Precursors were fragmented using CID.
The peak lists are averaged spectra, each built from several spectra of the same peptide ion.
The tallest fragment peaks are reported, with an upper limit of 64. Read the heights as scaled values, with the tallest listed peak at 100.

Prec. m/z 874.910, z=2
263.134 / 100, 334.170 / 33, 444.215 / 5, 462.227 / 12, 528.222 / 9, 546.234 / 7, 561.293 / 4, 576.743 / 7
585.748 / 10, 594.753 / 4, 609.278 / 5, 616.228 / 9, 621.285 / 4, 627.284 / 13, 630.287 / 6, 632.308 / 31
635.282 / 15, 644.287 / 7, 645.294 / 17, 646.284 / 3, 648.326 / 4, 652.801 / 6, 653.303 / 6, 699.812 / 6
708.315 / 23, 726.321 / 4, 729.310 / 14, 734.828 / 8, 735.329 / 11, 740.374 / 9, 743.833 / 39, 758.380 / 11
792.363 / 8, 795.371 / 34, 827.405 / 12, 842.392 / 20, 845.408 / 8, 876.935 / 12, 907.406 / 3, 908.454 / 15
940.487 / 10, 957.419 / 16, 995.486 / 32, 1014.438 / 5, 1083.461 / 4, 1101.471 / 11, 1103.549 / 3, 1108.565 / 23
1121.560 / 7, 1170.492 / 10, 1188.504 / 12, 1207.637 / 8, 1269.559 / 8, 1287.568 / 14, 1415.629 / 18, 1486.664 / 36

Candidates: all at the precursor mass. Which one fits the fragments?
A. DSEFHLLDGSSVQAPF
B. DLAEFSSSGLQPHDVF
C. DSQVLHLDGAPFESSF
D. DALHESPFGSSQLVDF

Selected: A, DSEFHLLDGSSVQAPF.

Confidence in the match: 0.99
Explained peaks: {"263.134": "y2", "334.170": "y3", "462.227": "y4", "561.293": "y5", "648.326": "y6", "907.406": "y9", "616.228": "b5", "729.310": "b6", "842.392": "b7", "957.419": "b8", "1014.438": "b9", "1101.471": "b10", "1188.504": "b11", "594.753": "b11(2+)", "1287.568": "b12", "644.287": "b12(2+)", "1415.629": "b13", "708.315": "b13(2+)", "1486.664": "b14", "743.833": "b14(2+)", "444.215": "y4-18", "1083.461": "b10-18", "1170.492": "b11-18", "585.748": "b11-18(2+)", "1269.559": "b12-18", "635.282": "b12-18(2+)", "734.828": "b14-18(2+)", "735.329": "b14-17(2+)"}